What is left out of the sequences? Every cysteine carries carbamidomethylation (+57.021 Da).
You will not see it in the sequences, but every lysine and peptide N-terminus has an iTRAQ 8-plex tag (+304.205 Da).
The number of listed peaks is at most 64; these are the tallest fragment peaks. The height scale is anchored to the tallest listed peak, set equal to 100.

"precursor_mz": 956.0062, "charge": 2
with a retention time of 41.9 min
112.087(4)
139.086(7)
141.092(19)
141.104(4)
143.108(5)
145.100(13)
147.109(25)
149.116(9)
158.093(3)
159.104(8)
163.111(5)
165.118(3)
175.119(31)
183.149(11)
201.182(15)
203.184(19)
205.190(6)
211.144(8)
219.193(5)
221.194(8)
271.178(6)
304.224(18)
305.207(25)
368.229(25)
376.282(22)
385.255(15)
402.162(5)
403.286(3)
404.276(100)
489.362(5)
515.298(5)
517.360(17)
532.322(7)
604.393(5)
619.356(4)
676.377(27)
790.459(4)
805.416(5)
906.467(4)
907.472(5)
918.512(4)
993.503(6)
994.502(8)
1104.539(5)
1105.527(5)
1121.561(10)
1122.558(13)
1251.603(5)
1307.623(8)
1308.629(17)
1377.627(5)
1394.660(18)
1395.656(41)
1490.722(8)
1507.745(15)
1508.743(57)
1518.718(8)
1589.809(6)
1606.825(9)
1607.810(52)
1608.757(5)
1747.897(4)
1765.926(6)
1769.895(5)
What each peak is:
- 112.087: R-NH3 immonium
- 158.093: y1-NH3
- 175.119: y1
- 183.149: PL-CO internal
- 211.144: PL internal
- 271.178: y2-NH3
- 368.229: y3-NH3
- 376.282: a1
- 385.255: y3
- 402.162: SGEQ internal
- 404.276: b1
- 489.362: a2
- 515.298: y4-NH3
- 517.360: b2
- 532.322: y4
- 604.393: b3
- 619.356: y5
- 676.377: y6
- 790.459: b5
- 805.416: y7
- 906.467: y8
- 907.472: y8 M+1
- 918.512: b6
- 993.503: y9
- 1104.539: y10-NH3
- 1121.561: y10
- 1122.558: y10 M+1
- 1307.623: y12
- 1377.627: y13-NH3
- 1394.660: y13
- 1490.722: y14-NH3
- 1507.745: y14
- 1508.743: b12-H2O
Match: VISGEQSTEGSFPLR (prob. 99%)
Modified residues: only the fixed ones; Formula: C76[13C]7H135N22[15N]O28; Calculated monoisotopic mass: 1910.0052 Da; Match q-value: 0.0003; From protein: Latent-transforming growth factor beta-binding protein 1 (LTBP1, A0A452G0T5); Species: Capra hircus; Observed mass: 1909.998 Da

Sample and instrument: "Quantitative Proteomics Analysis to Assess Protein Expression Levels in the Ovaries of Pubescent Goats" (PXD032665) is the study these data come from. Taxon: Capra hircus. Experimental condition: strain: Anhui white goat; material: ovary; itraq mix: prepubertal and pubertal ovaries. Protein cleavage by trypsin. Data acquired on Q Exactive HF.